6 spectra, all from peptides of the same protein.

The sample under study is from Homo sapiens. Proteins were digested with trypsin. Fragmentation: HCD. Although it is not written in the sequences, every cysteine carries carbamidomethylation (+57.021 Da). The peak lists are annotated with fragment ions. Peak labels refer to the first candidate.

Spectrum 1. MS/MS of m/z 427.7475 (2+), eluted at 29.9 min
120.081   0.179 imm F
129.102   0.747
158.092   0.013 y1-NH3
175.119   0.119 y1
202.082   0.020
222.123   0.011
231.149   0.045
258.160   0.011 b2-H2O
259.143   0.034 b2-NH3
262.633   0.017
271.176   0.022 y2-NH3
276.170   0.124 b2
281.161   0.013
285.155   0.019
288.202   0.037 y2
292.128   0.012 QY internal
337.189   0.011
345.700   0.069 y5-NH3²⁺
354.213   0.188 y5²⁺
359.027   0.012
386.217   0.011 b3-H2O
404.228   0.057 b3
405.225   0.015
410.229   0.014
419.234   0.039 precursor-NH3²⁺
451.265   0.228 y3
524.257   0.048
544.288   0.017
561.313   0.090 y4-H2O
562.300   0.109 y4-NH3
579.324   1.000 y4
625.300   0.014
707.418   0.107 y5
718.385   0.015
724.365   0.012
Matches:
1) FKQYLR [99%]

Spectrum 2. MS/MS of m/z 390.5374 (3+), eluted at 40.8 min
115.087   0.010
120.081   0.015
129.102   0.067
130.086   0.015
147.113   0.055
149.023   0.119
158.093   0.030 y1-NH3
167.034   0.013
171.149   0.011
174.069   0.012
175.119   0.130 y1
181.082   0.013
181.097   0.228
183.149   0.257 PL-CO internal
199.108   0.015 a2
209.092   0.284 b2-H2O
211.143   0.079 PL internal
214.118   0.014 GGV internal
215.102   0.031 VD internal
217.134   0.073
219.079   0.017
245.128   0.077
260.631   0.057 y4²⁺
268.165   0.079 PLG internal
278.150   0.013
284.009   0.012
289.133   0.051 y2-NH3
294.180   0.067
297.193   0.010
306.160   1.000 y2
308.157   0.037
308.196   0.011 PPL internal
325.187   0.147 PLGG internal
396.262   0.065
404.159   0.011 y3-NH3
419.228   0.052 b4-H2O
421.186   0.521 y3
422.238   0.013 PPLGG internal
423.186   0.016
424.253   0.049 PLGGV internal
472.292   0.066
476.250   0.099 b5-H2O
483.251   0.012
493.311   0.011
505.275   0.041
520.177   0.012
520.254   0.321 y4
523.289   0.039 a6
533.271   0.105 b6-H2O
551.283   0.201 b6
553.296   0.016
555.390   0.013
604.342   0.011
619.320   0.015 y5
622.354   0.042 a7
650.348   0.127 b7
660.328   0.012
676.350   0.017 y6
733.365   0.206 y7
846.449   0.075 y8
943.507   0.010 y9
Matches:
1) EPPLGGVVDMR [99%]

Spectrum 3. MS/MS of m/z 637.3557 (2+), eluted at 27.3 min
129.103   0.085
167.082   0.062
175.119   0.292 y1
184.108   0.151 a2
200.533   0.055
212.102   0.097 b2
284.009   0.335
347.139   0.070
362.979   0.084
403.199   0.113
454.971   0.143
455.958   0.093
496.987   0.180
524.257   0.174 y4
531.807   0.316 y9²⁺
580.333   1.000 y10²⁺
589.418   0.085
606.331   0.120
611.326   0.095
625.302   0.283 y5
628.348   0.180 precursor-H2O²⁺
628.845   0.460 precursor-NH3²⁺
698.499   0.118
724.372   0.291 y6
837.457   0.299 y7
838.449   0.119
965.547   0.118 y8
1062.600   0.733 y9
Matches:
1) NPPKLVTPHDR [99%]

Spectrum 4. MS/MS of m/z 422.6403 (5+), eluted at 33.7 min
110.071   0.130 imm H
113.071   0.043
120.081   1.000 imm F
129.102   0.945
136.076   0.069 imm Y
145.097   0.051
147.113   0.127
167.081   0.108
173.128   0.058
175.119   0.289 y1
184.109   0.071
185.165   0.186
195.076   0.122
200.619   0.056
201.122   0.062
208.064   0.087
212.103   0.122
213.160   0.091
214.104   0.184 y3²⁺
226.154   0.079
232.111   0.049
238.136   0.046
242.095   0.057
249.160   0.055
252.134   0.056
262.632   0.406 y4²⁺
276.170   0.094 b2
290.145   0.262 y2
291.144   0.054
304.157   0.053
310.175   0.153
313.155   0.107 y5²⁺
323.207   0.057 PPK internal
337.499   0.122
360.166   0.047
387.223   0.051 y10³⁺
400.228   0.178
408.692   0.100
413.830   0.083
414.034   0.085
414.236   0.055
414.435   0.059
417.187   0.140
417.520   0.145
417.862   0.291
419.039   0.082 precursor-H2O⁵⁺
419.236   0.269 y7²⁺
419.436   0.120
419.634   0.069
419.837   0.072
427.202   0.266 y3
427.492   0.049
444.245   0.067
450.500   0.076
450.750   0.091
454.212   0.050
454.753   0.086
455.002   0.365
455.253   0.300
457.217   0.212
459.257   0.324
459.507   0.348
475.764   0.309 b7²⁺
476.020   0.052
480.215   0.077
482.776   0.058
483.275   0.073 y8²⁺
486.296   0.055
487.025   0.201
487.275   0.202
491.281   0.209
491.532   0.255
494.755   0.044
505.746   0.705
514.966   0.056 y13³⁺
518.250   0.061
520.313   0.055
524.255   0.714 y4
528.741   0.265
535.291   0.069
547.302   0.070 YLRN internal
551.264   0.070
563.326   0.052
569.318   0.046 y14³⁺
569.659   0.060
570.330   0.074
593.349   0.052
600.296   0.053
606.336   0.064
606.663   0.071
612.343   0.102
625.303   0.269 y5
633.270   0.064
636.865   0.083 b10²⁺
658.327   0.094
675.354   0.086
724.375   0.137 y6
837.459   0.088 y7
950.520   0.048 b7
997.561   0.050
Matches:
1) FKQYLRNPPKLVTPHDR [99%]

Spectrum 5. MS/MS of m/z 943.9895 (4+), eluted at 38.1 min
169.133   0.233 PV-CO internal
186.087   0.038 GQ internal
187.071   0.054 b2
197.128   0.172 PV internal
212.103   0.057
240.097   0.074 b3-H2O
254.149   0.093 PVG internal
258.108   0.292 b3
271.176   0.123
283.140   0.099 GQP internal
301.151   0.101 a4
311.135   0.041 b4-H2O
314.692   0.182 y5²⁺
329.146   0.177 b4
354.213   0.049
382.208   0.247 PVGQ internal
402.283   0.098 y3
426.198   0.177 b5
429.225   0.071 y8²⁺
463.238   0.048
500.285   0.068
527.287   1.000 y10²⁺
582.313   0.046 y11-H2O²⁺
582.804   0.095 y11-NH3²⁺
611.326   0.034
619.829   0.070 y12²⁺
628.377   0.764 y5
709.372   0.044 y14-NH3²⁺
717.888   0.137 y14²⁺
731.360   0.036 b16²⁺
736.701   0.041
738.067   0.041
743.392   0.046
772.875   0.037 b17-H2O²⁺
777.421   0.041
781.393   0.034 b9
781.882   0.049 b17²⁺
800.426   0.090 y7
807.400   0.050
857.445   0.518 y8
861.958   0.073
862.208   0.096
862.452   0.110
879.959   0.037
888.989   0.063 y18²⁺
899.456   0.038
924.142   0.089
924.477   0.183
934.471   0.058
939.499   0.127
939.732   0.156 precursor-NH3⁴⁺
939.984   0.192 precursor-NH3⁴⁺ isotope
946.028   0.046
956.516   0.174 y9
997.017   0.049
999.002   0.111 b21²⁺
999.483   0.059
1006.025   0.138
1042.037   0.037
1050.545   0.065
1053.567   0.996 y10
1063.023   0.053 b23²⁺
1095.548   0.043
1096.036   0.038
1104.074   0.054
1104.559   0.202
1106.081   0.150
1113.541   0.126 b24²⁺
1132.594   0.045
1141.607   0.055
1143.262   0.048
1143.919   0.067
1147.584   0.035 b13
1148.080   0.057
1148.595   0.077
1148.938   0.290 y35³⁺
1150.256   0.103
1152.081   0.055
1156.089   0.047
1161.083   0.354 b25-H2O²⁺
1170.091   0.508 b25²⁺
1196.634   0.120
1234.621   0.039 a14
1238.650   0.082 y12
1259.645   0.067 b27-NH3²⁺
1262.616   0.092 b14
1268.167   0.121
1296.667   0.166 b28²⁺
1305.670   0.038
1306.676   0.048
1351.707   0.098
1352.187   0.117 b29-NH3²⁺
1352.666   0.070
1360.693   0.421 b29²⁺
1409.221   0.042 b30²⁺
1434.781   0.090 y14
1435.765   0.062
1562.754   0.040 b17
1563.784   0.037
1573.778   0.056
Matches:
1) EGAAPGAARPTAPN[Deamidated]AQTPSHLGATLPVGQPVGGDPEVRK [90%]
2) EGAAPGAARPTAPNAQ[Deamidated]TPSHLGATLPVGQPVGGDPEVRK [5%]
The doubt is over which residue is modified.

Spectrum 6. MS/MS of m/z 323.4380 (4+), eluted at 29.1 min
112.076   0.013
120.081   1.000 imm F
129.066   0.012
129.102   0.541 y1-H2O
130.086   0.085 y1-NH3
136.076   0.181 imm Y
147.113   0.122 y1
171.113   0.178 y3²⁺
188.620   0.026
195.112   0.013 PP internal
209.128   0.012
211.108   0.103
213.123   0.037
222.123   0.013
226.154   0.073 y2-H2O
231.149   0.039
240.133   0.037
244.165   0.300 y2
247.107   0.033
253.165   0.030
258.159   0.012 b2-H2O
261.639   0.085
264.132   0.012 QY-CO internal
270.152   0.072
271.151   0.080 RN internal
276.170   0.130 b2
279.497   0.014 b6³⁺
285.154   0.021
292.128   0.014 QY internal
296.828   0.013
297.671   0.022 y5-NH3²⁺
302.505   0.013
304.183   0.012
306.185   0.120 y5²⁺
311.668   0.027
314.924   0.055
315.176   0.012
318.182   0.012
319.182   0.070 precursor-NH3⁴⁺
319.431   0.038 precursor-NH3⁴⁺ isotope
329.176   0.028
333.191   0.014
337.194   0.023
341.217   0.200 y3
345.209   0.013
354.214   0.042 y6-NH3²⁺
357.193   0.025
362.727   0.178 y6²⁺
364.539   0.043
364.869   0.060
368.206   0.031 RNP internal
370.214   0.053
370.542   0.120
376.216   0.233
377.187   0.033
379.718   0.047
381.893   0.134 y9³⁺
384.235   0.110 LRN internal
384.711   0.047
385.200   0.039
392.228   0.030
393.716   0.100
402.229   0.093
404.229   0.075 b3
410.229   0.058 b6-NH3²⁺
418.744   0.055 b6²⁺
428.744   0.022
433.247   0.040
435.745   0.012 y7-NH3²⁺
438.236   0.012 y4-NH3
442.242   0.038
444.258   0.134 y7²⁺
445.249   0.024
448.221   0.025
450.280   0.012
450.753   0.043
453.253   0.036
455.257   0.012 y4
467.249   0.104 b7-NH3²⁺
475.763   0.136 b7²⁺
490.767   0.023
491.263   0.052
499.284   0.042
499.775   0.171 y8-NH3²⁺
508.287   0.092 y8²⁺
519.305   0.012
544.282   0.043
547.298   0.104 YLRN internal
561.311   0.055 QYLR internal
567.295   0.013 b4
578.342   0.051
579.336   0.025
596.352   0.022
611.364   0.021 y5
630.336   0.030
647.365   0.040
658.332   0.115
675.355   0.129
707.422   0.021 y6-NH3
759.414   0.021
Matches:
1) FKQYLRNPPK [99%]

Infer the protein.
SHC-transforming protein 1 (SHC1, P29353).

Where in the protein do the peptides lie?
FKQYLR (312-317), FKQYLRNPPK (312-321), FKQYLRNPPKLVTPHDR (312-328), NPPKLVTPHDR (318-328), EPPLGGVVDMR (357-367), EGAAPGAARPTAPNAQTPSHLGATLPVGQPVGGDPEVRK (370-408).

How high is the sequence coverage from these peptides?
Of 583 residues, they cover 67 (11%).